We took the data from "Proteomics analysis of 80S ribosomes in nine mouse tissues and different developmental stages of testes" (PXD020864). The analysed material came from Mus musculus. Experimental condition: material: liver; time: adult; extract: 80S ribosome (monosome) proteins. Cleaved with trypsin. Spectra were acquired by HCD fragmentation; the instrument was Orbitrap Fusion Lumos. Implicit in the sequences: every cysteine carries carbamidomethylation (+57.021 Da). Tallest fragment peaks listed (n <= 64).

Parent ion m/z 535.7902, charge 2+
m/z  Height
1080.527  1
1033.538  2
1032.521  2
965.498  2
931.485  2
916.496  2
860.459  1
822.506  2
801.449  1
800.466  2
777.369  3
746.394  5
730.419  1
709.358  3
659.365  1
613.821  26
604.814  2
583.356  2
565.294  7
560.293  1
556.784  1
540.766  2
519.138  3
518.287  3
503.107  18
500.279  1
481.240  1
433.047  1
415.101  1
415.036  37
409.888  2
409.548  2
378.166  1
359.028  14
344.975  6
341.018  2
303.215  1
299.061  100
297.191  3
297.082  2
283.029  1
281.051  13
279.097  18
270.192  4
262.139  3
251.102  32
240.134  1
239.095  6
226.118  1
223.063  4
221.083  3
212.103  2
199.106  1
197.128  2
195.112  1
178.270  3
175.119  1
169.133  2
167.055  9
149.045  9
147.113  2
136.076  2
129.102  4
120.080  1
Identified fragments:
y1: 175.119
y4: 560.293
y5: 659.365
y6: 746.394
y8: 916.496
b3: 212.103
Imm-F: 120.080
Likeliest peptide: GPGISVHFTR (prob. 0.90)
Mods: none; Mass error: -1.0 ppm; Matched intensity: 4%; Backbone bonds with an ion: 6 of 9; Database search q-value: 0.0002; Observed mass: 1069.566 Da